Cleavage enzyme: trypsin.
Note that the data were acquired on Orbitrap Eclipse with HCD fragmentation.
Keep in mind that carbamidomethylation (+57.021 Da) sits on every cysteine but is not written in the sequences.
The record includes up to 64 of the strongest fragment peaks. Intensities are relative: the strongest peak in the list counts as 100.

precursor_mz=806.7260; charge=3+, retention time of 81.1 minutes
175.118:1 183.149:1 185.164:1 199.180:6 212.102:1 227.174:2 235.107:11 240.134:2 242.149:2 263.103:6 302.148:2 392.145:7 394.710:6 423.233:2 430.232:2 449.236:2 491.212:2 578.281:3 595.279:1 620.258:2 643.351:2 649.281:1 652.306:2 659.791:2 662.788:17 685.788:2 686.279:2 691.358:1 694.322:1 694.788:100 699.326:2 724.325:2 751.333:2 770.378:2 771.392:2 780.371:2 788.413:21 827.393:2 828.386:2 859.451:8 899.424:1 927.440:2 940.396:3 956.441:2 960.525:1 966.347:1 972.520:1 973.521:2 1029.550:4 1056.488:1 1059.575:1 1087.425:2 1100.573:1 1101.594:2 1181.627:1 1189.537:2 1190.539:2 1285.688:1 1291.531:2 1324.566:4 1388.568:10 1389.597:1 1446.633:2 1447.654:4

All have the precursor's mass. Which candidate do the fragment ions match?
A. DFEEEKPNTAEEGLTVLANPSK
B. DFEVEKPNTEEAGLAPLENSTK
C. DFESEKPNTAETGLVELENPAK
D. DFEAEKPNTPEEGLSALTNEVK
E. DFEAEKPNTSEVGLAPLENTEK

B: DFEVEKPNTEEAGLAPLENSTK. Ion matches (b and y): 2 for A, 20 for B, 2 for C, 2 for D and 2 for E.

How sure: 0.99
Identified fragments:
| m/z | ion |
|---|---|
| 235.107 | a2 |
| 242.149 | internal AGL |
| 263.103 | b2 |
| 392.145 | b3 |
| 394.710 | y7^2+ |
| 430.232 | y8^2+ |
| 449.236 | y4 |
| 491.212 | b4 |
| 578.281 | y5 |
| 595.279 | b10^2+ |
| 620.258 | b5 |
| 659.791 | b11^2+ |
| 691.358 | y6 |
| 771.392 | y7-NH3 |
| 780.371 | b14^2+ |
| 788.413 | y7 |
| 827.393 | b7-H2O |
| 828.386 | b7-NH3 |
| 859.451 | y8 |
| 972.520 | y9 |
| 1029.550 | y10 |
| 1100.573 | y11 |
| 1189.537 | b10 |
| 1190.539 | b10 isotope |
| 1389.597 | b12 |
| 1446.633 | b13 |